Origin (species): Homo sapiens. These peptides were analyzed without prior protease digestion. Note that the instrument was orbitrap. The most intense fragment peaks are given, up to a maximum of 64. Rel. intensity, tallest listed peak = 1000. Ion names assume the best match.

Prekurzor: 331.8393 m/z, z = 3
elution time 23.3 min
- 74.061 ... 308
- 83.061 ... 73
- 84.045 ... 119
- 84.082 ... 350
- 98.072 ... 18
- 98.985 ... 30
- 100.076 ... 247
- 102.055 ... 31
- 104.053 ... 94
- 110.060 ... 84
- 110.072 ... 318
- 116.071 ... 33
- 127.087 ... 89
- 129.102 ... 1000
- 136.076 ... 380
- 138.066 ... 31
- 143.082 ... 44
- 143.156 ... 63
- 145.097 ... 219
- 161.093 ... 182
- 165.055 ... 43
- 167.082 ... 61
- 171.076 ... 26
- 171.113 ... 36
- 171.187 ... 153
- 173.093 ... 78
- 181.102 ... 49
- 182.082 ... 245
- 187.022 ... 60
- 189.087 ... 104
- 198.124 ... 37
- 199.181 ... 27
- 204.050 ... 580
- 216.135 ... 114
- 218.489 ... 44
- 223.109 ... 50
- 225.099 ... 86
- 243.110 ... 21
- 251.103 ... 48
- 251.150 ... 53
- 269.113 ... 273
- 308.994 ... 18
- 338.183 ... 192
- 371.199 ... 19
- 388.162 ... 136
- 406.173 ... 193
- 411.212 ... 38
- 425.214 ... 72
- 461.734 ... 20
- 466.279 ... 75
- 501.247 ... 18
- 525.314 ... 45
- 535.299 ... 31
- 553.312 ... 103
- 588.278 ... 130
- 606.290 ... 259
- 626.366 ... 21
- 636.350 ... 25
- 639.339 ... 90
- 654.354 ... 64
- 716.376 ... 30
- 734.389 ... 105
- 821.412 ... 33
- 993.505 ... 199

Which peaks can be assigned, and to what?
182.082 y1 +Y
269.113 y2 +S
406.173 y3 +H
606.290 y5 +SL
734.389 y6 +K
821.412 y7 +S
411.212 y7++
461.734 y8++ +T
173.093 b2 +AT
251.103 y2-H2O
388.162 y3-H2O
501.247 y4-H2O
588.278 y5-H2O
716.376 y6-H2O
145.097 a2
993.505 parent
338.183 int SLH
425.214 int SLHS
466.279 int KSLH
74.061 Imm-T
84.082 Imm-K-NH3
110.072 Imm-H
136.076 Imm-Y

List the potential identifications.
ATSKSLHSY [near certain, 99%]